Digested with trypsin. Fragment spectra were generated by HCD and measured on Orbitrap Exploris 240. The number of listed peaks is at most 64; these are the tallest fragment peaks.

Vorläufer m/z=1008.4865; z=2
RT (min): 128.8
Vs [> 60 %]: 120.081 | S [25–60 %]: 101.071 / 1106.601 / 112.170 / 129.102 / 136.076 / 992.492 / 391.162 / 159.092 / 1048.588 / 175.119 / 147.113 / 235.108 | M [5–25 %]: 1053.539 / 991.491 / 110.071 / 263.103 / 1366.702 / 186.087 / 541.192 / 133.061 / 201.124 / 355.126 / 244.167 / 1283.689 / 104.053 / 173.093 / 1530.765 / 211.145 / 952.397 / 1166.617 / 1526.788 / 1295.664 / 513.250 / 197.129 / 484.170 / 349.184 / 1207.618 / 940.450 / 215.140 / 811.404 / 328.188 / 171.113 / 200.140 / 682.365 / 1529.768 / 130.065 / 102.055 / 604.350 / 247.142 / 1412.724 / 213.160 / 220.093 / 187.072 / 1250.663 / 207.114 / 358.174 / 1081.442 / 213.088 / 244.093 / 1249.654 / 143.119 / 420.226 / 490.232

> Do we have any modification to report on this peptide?
None to report.

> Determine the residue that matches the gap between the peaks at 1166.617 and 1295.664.
It works out to 129.047, which fits glutamate (E) (residue mass 129.043).

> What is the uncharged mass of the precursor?
2014.958 Da, calculated as (m/z − 1.00728) × 2.

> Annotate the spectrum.
imm(Q) = 101.071, imm(E) = 102.055, imm(M) = 104.053, imm(F) = 120.081, y1-H2O = 129.102, imm(Y) = 136.076, y1 = 147.113, b2 = 173.093, b4 = 358.174, y6 = 682.365, y7 = 811.404, y8 = 940.450, y9 = 1053.539, y10 = 1166.617, y11 = 1295.664, y12 = 1366.702, y13 = 1529.768, y13 iso1 = 1530.765

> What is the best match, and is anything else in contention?
ATGQEYAELLEEFMSAVK, almost certain

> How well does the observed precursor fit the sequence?
By calculation the m/z is 1008.4852, which means an error of +1.3 ppm.